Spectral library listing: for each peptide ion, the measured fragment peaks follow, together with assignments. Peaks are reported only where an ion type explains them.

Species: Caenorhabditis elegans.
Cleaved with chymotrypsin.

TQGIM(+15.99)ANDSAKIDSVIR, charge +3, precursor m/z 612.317
• 171.113[18] [internal-GI]
• 175.119[23] [y1]
• 186.088[14] [internal-QG]
• 200.140[8] [internal-AK]
• 212.103[15] [b2-H2O]
• 219.080[9] [internal-M(+15.99)A]
• 230.114[64] [b2]
• 242.187[8] [internal-KI]
• 269.125[15] [b3-H2O]
• 271.177[17] [y2-NH3]
• 287.136[30] [b3]
• 288.203[8] [y2]
• 299.172[9] [internal-QGI]
• 318.149[19] [internal-GIM(+15.99)]
• 382.209[13] [b4-H2O]
• 448.150[9] [internal-M(+15.99)AND]
• 474.305[59] [y4]
• 589.331[73] [y5]
• 702.416[100] [y6]
• 830.511[50] [y7]
• 901.547[38] [y8]
• 988.579[68] [y9]
• 1103.606[46] [y10]
• 1200.623[11] [y11-NH3]
• 1217.649[63] [y11]
• 1271.659[10] [y12-NH3]
• 1288.686[86] [y12]
• 1371.724[69] [y13-CH4SO]
• 1435.723[62] [y13]
• 1484.810[11] [y14-CH4SO]
• 1541.829[56] [y15-CH4SO]
• 1605.827[45] [y15]
Confidence: 99%

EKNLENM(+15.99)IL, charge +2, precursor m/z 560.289
• 132.102[97] [y1]
• 240.134[70] [b2-H2O]
• 245.186[44] [y2]
• 258.145[20] [b2]
• 354.178[20] [b3-H2O]
• 357.177[16] [internal-NLE]
• 372.188[22] [b3]
• 373.118[24] [internal-ENM(+15.99)-H2O]
• 391.129[20] [internal-ENM(+15.99)]
• 467.262[26] [b4-H2O]
• 596.304[22] [b5-H2O]
• 614.313[20] [b5]
• 710.348[49] [b6-H2O]
• 728.358[67] [b6]
• 811.396[58] [b7-CH4SO]
• 857.384[100] [b7-H2O]
• 875.394[56] [b7]
Confidence: 99%

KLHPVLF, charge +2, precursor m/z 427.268
• 110.072[23] [imm(H)]
• 120.081[55] [imm(F)]
• 166.087[65] [y1]
• 224.176[7] [b2-H2O]
• 238.653[5] [b4++]
• 242.187[14] [b2]
• 310.213[17] [internal-PVL]
• 334.188[13] [internal-HPV]
• 351.251[7] [a3]
• 361.235[45] [b3-H2O]
• 379.246[63] [b3]
• 447.272[10] [internal-LHPV]
• 458.289[6] [b4-H2O]
• 475.292[4] [y4]
• 476.298[11] [b4]
• 547.372[100] [a5]
• 557.356[12] [b5-H2O]
• 575.367[42] [b5]
• 660.456[8] [a6]
• 670.440[3] [b6-H2O]
• 688.451[7] [b6]
Confidence: 98%

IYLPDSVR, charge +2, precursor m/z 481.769
• 136.076[29] [imm(Y)]
• 158.093[1] [y1-NH3]
• 175.119[10] [y1]
• 185.093[1] [internal-PD-CO]
• 187.108[2] [internal-SV]
• 213.088[3] [internal-PD]
• 249.160[68] [a2]
• 257.161[1] [y2-NH3]
• 274.188[2] [y2]
• 277.155[33] [b2]
• 282.109[1] [internal-PDS-H2O]
• 300.120[4] [internal-PDS]
• 361.220[32] [y3]
• 459.221[3] [y4-NH3]
• 476.248[9] [y4]
• 555.287[1] [y5-H2O]
• 556.274[7] [y5-NH3]
• 573.300[100] [y5]
• 669.360[3] [y6-NH3]
• 686.384[41] [y6]
• 849.447[17] [y7]
Confidence: 99%

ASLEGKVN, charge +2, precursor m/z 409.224
• 102.055[5] [imm(E)]
• 131.082[56] [a2]
• 133.061[24] [y1]
• 141.066[9] [b2-H2O]
• 159.077[41] [b2]
• 215.103[7] [y2-NH3]
• 232.129[31] [y2]
• 254.150[29] [b3-H2O]
• 285.193[49] [internal-GKV]
• 297.156[48] [internal-EGK-H2O]
• 300.156[5] [internal-LEG]
• 312.156[3] [internal-SLE-H2O]
• 315.167[46] [internal-EGK]
• 330.166[3] [internal-SLE]
• 343.198[6] [b7++]
• 360.225[26] [y3]
• 387.189[3] [internal-SLEG]
• 400.220[22] [precursor-H2O++]
• 414.235[100] [internal-EGKV]
• 417.246[99] [y4]
• 428.251[12] [internal-LEGK]
• 528.278[47] [y5-H2O]
• 546.288[90] [y5]
• 642.346[6] [y6-NH3]
• 659.372[12] [y6]
• 746.404[3] [y7]
Confidence: 99%